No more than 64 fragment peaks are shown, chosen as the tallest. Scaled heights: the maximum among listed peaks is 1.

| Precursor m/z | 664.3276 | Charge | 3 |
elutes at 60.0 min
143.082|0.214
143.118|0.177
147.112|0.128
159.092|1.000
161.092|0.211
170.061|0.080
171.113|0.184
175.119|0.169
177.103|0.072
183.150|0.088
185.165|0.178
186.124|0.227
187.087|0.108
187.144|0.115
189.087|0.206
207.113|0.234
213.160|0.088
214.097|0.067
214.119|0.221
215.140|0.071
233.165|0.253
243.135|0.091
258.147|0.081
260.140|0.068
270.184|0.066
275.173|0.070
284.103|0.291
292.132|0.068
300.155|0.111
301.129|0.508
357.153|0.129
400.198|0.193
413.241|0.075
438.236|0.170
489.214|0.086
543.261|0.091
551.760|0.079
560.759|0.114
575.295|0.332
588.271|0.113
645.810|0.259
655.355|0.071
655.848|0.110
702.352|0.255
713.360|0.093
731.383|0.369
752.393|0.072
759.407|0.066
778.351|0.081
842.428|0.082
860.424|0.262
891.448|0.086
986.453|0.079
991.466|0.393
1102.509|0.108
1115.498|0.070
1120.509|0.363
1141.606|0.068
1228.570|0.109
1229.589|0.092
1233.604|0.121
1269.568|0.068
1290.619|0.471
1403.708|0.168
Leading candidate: STWNVIGLEMEGVHYQK, very strong
Modifications: none; Elemental formula: C89H135N23O27S; Precursor error: -0.4 ppm; Matched intensity: 73%; Bonds covered: 13 of 16; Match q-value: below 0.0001; Precursor neutral mass: 1989.961 Da
Fragment matches:
143.082|0.214 <unassigned>
143.118|0.177 <internal IG-28>
147.112|0.128 <y1>
159.092|1.000 <imm. W>
161.092|0.211 <a2>
170.061|0.080 <unassigned>
171.113|0.184 <internal IG>
175.119|0.169 <unassigned>
177.103|0.072 <unassigned>
183.150|0.088 <unassigned>
185.165|0.178 <internal VI-28>
186.124|0.227 <internal NV-28>
187.087|0.108 <unassigned>
187.144|0.115 <unassigned>
189.087|0.206 <b2>
207.113|0.234 <unassigned>
213.160|0.088 <internal VI>
214.097|0.067 <unassigned>
214.119|0.221 <internal NV>
215.140|0.071 <internal LE-28>
233.165|0.253 <unassigned>
243.135|0.091 <internal LE>
258.147|0.081 <y2-17>
260.140|0.068 <unassigned>
270.184|0.066 <internal VIG>
275.173|0.070 <y2>
284.103|0.291 <unassigned>
292.132|0.068 <internal YQ>
300.155|0.111 <internal GLE>
301.129|0.508 <internal WN>
357.153|0.129 <b3-18>
400.198|0.193 <internal WNV>
413.241|0.075 <internal IGLE>
438.236|0.170 <y3>
489.214|0.086 <b4>
543.261|0.091 <unassigned>
551.760|0.079 <y9-18^2>
560.759|0.114 <y9^2>
575.295|0.332 <y4>
588.271|0.113 <b5>
645.810|0.259 <y11^2>
655.355|0.071 <unassigned>
655.848|0.110 <unassigned>
702.352|0.255 <y12^2>
713.360|0.093 <unassigned>
731.383|0.369 <y6>
752.393|0.072 <unassigned>
759.407|0.066 <unassigned>
778.351|0.081 <unassigned>
842.428|0.082 <y7-18>
860.424|0.262 <y7>
891.448|0.086 <unassigned>
986.453|0.079 <unassigned>
991.466|0.393 <y8>
1102.509|0.108 <y9-18>
1115.498|0.070 <unassigned>
1120.509|0.363 <y9>
1141.606|0.068 <unassigned>
1228.570|0.109 <unassigned>
1229.589|0.092 <unassigned>
1233.604|0.121 <y10>
1269.568|0.068 <unassigned>
1290.619|0.471 <y11>
1403.708|0.168 <y12>

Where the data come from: Organism: Maribacter sp. MAR_2009_72. Recorded for this sample: strain: MAR_2009_72 (DSM 29384); material: cells; medium: HaHa_100V with 0.3 g/L casamino acids; treatment: galactose; dose: 2 g/L; time: harvest at OD600 0.25. Protein cleavage by trypsin. The spectra come from Q Exactive HF, and fragmentation was by HCD.